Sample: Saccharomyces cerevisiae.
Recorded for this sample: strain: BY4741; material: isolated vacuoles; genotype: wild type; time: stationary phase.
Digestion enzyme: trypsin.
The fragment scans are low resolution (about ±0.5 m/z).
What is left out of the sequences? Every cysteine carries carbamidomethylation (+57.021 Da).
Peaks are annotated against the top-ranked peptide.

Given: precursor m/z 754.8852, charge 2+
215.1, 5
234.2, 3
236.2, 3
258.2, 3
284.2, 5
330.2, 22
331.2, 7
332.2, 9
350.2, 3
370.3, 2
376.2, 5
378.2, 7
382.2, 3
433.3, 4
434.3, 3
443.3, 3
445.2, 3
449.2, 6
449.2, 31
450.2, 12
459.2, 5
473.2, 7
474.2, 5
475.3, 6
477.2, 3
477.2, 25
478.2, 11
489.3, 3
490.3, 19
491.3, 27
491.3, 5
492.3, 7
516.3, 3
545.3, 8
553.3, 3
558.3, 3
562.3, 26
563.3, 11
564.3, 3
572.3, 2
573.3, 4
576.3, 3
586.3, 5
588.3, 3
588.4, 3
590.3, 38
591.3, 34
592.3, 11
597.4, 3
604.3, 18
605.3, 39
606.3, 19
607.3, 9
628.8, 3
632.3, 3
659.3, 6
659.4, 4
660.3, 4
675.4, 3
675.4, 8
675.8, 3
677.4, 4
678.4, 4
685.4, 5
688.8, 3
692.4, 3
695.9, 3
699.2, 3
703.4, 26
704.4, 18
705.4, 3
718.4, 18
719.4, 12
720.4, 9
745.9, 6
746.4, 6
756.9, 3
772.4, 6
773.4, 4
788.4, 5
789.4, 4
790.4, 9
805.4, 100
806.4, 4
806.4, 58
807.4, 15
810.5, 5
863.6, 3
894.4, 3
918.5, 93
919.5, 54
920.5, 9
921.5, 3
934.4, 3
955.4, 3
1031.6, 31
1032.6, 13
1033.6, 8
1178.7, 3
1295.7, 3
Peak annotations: [(478.2, "y4"), (606.3, "y5"), (918.5, "y8"), (1031.6, "b10"), (588.4, "y5-H2O"), (573.3, "b6-H2O"), (790.4, "y7 or b8"), (607.3, "y5 isotope"), (919.5, "y8 isotope"), (1032.6, "b10 isotope")]
Leading candidate: SNSKSSQALKSESR
Certainty: very likely
Modifications: none | Share of listed intensity explained: 22% | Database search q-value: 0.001 | Protein: Transcriptional regulatory protein PHO23 (PHO23, P50947) | Organism: Saccharomyces cerevisiae | Residues whose order the peaks leave open: S1-S6, Q7-L9, S11-R14